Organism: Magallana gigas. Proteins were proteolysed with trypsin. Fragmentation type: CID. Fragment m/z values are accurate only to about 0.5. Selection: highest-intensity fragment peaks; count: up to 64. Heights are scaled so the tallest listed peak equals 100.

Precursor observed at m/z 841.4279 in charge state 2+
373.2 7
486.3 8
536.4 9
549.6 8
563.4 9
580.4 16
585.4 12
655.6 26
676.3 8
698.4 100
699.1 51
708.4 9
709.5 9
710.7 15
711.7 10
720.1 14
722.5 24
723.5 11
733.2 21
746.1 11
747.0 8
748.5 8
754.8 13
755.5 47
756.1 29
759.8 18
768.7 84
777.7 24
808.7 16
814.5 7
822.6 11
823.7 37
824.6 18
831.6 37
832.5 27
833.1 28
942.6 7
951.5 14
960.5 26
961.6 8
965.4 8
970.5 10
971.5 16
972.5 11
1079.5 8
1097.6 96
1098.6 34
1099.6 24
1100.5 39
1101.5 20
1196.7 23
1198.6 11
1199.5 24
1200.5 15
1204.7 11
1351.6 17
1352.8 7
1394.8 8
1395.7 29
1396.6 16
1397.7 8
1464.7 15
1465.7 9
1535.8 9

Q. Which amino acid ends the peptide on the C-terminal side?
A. Lysine (K)

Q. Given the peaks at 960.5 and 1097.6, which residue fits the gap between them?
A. The observed gap, 137.1, agrees with the residue mass of histidine (H), 137.1.

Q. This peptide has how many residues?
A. 14 amino acid residues.

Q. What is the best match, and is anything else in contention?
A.
1. WGELVHENKEELAK | confident

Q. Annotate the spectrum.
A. 373.2 [b3], 486.3 [b4], 549.6 [y9^2+], 585.4 [b5], 655.6 [y11^2+], 676.3 [b11^2+], 720.1 [y12^2+], 722.5 [b6], 723.5 [b6 isotope], 748.5 [y13^2+], 768.7 [b13^2+], 814.5 [y7-17], 831.6 [y7], 942.6 [y8-18], 960.5 [y8], 961.6 [y8 isotope], 965.4 [b8], 1097.6 [y9], 1098.6 [y9 isotope], 1196.7 [y10], 1204.7 [b10-18], 1351.6 [b11], 1352.8 [b11 isotope], 1464.7 [b12], 1465.7 [b12 isotope], 1535.8 [b13]

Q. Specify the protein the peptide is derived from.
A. Succinate-semialdehyde dehydrogenase, mitochondrial (CGI_10008392, K1PV02), residues 113 to 126 (not unique: other genes encoding it, 3).

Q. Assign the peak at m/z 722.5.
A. That peak, m/z 722.5, is b6: the first 6 residues (WGELVH), charge 1+.

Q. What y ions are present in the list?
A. y7, y8, y9, y10, y11, y12 and y13.